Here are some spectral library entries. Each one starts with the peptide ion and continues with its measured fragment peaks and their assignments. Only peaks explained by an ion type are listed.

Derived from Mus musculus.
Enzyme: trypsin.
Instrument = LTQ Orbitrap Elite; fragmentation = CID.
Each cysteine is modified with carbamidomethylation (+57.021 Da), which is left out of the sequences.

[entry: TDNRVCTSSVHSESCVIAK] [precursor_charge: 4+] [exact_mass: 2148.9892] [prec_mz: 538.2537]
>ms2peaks
217.082 | 15 <b2>
293.651 | 6 <b5++>
373.666 | 14 <b6++>
487.224 | 4 <b4>
506.747 | 18 <y9-H2O++>
515.755 | 4 <y9++>
586.293 | 7 <b5>
607.297 | 6 <y16+++>
608.804 | 9 <y11++>
645.312 | 100 <y17+++>
652.319 | 22 <y12++>
683.654 | 30 <y18+++>
693.840 | 4 <y13-H2O++>
702.843 | 43 <y13++>
782.857 | 23 <y14++>
783.359 | 26 <y14++ isotope>
832.397 | 4 <y15++>
893.435 | 5 <y8>
How sure: near certain, 99%

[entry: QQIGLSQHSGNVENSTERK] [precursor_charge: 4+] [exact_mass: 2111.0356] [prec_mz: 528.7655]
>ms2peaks
240.098 | 9 <b2-NH3>
303.214 | 8 <y2>
353.183 | 14 <b3-NH3>
367.693 | 18 <y6++>
410.204 | 51 <b4-NH3>
437.731 | 8 <b8-H2O++>
453.220 | 22 <y12+++>
481.247 | 6 <b9-H2O++>
524.918 | 11 <y14+++>
533.303 | 7 <y4>
562.611 | 8 <y15+++>
566.778 | 16 <b11-H2O++>
567.280 | 23 <y10++>
581.619 | 100 <y16+++>
610.797 | 33 <y11++>
616.312 | 23 <b12-H2O++>
619.314 | 37 <y17+++>
620.331 | 12 <y5>
679.326 | 55 <y12++>
680.833 | 24 <b13-H2O++>
734.379 | 16 <y6>
737.395 | 9 <b7-H2O>
737.855 | 6 <b14-H2O++>
How sure: near certain, 99%